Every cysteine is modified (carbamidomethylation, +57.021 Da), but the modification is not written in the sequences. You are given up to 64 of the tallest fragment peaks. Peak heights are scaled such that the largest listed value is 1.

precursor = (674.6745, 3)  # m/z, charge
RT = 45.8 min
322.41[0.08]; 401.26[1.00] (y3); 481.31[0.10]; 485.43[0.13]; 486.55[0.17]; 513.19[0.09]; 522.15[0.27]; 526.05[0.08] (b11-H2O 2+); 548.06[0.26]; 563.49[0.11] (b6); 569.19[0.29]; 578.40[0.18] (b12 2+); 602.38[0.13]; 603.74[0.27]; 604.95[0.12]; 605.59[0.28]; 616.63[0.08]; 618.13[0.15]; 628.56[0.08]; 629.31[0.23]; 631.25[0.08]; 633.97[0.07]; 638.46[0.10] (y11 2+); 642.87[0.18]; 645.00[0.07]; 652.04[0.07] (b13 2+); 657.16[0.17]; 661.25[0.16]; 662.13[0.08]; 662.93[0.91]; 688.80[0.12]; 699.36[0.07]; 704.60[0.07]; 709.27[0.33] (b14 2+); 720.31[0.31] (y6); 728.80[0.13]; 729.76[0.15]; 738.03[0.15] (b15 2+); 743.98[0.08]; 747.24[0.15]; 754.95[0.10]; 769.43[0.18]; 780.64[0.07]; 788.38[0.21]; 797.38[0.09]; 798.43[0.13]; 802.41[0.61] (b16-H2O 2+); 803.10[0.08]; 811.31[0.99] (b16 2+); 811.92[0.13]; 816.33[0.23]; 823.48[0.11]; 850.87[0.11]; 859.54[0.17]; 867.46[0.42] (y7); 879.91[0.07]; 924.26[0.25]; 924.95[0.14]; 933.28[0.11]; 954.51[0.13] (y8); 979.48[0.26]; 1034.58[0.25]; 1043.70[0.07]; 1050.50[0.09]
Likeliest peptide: AIAHAVALYGTSFDGFPER (confidence 0.99)
PTMs: none; Error: +0.5 ppm; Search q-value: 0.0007; Neutral mass: 2021.002 Da; Order not fixed by the main ion series: A1-V6, A7-L8, Y9-T11, P17-R19

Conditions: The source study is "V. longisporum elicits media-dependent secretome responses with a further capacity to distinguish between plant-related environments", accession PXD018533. Species sampled: Verticillium longisporum. Sample conditions: strain: Vl43; material: culture supernatant (exoproteome); medium: simulated xylem medium; time: 4 days in test medium after 4 days pre-culture. Proteolysis: trypsin. MS instrument: LTQ Orbitrap Velos | fragmentation: CID. MS2 resolution: low (0.5 m/z tolerance).